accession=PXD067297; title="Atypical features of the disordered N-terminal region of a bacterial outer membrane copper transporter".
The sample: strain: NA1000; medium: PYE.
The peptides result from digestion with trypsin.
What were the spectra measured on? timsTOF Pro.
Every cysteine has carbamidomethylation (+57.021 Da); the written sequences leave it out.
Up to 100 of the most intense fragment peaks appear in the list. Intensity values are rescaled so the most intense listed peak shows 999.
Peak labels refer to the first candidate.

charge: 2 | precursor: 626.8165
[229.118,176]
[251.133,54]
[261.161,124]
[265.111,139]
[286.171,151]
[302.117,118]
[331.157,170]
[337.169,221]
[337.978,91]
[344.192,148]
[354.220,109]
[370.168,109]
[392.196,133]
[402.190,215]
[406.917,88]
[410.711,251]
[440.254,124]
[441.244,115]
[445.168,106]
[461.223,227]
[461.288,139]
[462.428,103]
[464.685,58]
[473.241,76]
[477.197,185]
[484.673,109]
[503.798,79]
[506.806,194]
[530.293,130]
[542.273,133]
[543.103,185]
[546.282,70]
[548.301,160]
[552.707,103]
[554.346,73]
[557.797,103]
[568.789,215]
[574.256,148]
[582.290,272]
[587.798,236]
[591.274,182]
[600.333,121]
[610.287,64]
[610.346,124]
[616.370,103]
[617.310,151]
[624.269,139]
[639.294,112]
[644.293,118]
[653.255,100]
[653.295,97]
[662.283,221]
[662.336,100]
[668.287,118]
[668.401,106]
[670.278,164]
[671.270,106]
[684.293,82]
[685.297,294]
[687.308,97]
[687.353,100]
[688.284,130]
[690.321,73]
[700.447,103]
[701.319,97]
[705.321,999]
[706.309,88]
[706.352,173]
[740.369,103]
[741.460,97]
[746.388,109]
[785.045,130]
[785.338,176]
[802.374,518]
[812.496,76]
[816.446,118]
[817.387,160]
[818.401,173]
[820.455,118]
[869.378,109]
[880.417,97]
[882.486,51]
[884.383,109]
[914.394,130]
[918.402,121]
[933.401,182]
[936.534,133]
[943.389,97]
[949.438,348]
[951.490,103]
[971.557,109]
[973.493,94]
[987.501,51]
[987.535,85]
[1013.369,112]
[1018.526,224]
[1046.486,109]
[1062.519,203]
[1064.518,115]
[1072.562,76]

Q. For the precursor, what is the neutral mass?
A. 1251.618 Da = 2 × (m/z − 1.00728).

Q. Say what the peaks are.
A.
- 548.301: y_5
- 591.274: b_5
- 705.321: b_6
- 802.374: b_7
- 949.438: b_8
- 1062.519: b_9
- 286.171: y_3-H2O
- 530.293: y_5-H2O
- 344.192: b_3-H2O
- 574.256: b_5-NH3
- 687.308: b_6-H2O
- 688.284: b_6-NH3
- 785.338: b_7-NH3

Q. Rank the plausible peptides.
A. FTLDNNPFLTA
Confidence: confident, 98%

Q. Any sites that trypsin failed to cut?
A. Zero.

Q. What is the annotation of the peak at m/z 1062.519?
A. Identity of m/z 1062.519: b_9 - the first 9 residues (FTLDNNPFL), charge 1+.

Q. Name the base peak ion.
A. m/z: 705.321 | Ion: b_6 | Description: the first 6 residues (FTLDNN), charge 1+